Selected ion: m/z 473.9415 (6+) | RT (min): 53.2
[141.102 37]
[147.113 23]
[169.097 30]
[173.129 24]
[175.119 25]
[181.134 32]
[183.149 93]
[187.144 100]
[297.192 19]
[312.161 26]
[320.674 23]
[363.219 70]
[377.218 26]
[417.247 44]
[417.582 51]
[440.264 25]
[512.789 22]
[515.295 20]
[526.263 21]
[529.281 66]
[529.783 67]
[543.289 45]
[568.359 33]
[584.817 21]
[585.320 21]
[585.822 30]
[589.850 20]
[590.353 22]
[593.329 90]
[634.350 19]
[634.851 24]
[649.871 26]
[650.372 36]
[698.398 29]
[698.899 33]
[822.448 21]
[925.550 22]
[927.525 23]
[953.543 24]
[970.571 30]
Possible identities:
* KREEPLSLKPAPPPISGPGYRPRPAK | 90%
Mods: none
Theoretical neutral mass: 2837.6028 Da
Precursor mass error: +0.9 ppm
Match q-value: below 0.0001
Order not shown by the fragments: K1-E4, S7-L8, K9-P10, S16-R21, P22-A25
Annotation: 147.113 (y1) | 568.359 (y5) | 593.329 (y11²⁺) | 649.871 (y12²⁺) | 698.398 (y13²⁺) | 543.289 (b4) | 320.674 (b5²⁺) | 377.218 (b6²⁺) | 953.543 (b8) | 589.850 (b10²⁺) | 417.247 (b11³⁺) | 297.192 (y3-H2O) | 927.525 (y8-NH3) | 512.789 (y9-NH3²⁺) | 584.817 (y11-NH3²⁺) | 526.263 (b4-NH3) | 312.161 (b5-NH3²⁺) | 822.448 (b7-H2O) | 515.295 (a4) | 925.550 (a8) | 417.582 (b11³⁺+i) | 585.320 (y11-NH3²⁺+i) | 585.822 (y11-NH3²⁺+2i) | 590.353 (b10²⁺+i) | 650.372 (y12²⁺+i) | 698.899 (y13²⁺+i)

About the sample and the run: Sample from Equus caballus. Protease for the digest: trypsin. Precursor fragmentation: HCD.